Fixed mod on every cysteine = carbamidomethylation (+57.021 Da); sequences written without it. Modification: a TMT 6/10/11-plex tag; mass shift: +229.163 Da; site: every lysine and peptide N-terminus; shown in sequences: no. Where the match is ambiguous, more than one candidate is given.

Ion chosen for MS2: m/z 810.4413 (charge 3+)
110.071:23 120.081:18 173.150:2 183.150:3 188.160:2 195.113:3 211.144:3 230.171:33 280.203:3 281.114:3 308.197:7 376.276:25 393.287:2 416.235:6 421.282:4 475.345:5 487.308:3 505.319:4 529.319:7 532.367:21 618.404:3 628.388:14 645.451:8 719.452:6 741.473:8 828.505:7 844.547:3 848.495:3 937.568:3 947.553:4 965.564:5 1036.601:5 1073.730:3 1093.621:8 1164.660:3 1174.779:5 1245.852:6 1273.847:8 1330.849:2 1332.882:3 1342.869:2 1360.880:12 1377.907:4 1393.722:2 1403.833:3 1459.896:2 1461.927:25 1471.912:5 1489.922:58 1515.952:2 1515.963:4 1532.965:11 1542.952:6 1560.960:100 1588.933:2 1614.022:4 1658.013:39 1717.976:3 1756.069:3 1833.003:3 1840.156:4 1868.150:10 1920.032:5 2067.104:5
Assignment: ADLVISHAGAGSCLETLEK
How sure: near certain, 99%
PTMs: only the fixed ones | Elemental formula: C99[13C]8H179N25[15N]2O34S | Theoretical neutral mass: 2428.3038 Da | Precursor mass error: -0.7 ppm | Matched intensity: 29% | Backbone bonds with an ion: 14 of 18 | Taxon: Homo sapiens | Precursor neutral mass: 2428.302 Da
Assignments: whole tag = 230.17, y1 = 376.28, Imm-H = 110.07, b4 = 628.39, b9 = 1093.62, b5 = 741.47, b6 = 828.51, b3 = 529.32, y4 = 719.45, b2 = 416.24, b8 = 1036.60, b7 = 965.56, y2 = 505.32, b7-H2O = 947.55, y5 = 848.50, y3 = 618.40, a7 = 937.57, b10 = 1164.66, y2-H2O = 487.31, y11 = 1393.72

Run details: This one is from Homo sapiens. Conditions of this sample: strain: iPSC line with NKX2-1 GFP and SFTPC tdTomato reporters; material: iPSC-derived alveolar epithelial type 2 cells; genotype: doxycycline-inducible KRAS G12D in AAVS1; extract: whole proteome; tmt mix: doxycycline vs vehicle. Cleavage enzyme: trypsin. The data come from Q Exactive HF-X. Charge deconvolution was applied to those fragments whose charge was readable.